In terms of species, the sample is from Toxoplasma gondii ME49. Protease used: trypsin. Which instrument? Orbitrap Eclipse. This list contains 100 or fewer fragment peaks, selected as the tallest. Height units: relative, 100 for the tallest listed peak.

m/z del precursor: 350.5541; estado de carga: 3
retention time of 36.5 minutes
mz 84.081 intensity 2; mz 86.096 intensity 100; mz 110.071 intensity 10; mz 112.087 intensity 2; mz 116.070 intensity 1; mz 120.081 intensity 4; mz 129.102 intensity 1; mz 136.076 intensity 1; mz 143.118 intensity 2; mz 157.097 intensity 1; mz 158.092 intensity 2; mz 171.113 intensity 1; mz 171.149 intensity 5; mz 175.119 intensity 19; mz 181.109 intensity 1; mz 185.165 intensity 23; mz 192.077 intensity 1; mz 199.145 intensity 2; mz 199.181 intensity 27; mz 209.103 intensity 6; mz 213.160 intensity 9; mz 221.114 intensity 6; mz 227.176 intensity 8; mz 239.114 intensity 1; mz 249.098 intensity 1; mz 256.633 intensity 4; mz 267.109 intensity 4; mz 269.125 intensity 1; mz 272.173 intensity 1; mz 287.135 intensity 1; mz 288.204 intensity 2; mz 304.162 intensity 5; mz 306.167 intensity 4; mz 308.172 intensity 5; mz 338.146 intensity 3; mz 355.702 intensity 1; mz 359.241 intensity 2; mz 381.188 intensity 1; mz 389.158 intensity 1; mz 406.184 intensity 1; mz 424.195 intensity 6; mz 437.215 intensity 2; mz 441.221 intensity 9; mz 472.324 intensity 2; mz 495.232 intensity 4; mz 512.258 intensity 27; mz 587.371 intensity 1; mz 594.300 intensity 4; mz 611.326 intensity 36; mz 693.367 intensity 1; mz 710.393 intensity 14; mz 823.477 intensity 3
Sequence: LILVVAHER
ID confidence: 0.99
Modified residues: none
Chemical formula: C48H84N14O12
Calculated mass: 1048.6393 Da
Intensity explained: 93%
Bonds covered: 7 of 8
Protein match: Bacterial alpha-2-macroglobulin MG10 domain-containing protein (TGME49_288000, S8EWM8)
Precursor neutral mass: 1048.640 Da
Matched peaks: 175.119: y1 | 304.162: y2 | 441.221: y3 | 221.114: y3^2+ | 512.258: y4 | 256.633: y4^2+ | 611.326: y5 | 306.167: y5^2+ | 710.393: y6 | 355.702: y6^2+ | 823.477: y7 | 227.176: b2 | 158.092: y1-NH3 | 287.135: y2-NH3 | 424.195: y3-NH3 | 495.232: y4-NH3 | 594.300: y5-NH3 | 693.367: y6-NH3 | 199.181: a2 | 143.118: int(VA-CO) | 171.113: int(VA) | 171.149: int(VV-CO) | 181.109: int(AH-CO) | 185.165: int(LV-CO) | 199.145: int(VV) | 209.103: int(AH) | 213.160: int(LV) | 239.114: int(HE-CO) | 249.098: int(HE-H2O) | 267.109: int(HE) | 308.172: int(VAH) | 338.146: int(AHE) | 437.215: int(VAHE) | 86.096: imm(L/I) | 110.071: imm(H) | 112.087: imm(R-NH3)